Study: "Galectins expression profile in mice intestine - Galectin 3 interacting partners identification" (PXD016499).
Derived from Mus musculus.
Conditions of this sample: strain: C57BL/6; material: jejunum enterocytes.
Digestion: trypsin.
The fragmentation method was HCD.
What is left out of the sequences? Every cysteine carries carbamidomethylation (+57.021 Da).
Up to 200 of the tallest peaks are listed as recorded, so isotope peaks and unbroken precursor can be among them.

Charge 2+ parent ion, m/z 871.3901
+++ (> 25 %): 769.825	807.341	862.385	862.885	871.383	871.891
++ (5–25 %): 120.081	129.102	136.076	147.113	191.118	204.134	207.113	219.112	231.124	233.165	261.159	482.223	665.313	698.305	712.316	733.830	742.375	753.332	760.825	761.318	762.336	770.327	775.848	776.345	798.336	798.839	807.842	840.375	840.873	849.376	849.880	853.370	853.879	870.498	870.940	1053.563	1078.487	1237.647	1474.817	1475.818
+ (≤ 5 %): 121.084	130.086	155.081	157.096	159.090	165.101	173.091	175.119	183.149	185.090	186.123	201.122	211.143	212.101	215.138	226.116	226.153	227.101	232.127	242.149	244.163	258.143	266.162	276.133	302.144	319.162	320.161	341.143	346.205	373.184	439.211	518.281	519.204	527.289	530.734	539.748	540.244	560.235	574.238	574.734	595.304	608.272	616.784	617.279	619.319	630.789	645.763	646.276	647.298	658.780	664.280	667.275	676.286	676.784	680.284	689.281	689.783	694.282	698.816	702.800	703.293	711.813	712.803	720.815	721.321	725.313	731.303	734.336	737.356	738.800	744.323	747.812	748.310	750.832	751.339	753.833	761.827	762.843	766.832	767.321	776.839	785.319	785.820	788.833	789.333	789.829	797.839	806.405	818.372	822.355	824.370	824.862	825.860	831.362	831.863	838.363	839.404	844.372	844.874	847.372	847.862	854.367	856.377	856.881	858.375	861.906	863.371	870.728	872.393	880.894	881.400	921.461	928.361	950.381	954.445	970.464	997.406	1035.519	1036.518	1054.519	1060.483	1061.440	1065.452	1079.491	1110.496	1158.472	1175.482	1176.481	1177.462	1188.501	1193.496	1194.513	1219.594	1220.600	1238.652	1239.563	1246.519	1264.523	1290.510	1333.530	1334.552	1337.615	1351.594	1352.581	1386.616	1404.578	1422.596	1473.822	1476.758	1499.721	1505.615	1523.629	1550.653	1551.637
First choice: unassigned